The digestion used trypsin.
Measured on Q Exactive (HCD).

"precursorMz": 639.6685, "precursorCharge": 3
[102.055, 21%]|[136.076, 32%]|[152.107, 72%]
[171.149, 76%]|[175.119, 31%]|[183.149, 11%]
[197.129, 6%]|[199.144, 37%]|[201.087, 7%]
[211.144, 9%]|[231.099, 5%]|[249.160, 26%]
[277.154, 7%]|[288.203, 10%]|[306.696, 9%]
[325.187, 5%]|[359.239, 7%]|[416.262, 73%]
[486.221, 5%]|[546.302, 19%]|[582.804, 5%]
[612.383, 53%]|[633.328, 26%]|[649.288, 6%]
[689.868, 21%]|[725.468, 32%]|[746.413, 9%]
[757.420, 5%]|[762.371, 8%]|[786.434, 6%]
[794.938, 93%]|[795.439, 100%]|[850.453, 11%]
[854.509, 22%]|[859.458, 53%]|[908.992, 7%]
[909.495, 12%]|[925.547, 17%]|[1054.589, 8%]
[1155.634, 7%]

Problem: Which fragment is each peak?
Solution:
  175.119 y1 +R
  288.203 y2 +L
  359.239 y3 +A
  416.262 y4 +G
  612.383 y5 +K[Crotonyl]
  306.696 y5²⁺
  725.468 y6 +I
  854.509 y7 +E
  925.547 y8 +A
  1054.589 y9 +E
  1155.634 y10 +T
  277.154 b2 +YL
  649.288 b6
  762.371 b7 +L
  249.160 a2
  325.187 internal-K[Crotonyl]GA
  102.055 E immonium
  136.076 Y immonium

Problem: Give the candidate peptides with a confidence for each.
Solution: YLGGEELTEAEIK[Crotonyl]GALR (prob. 99%)

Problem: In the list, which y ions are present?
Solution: y1, y2, y3, y4, y5, y6, y7, y8, y9 and y10.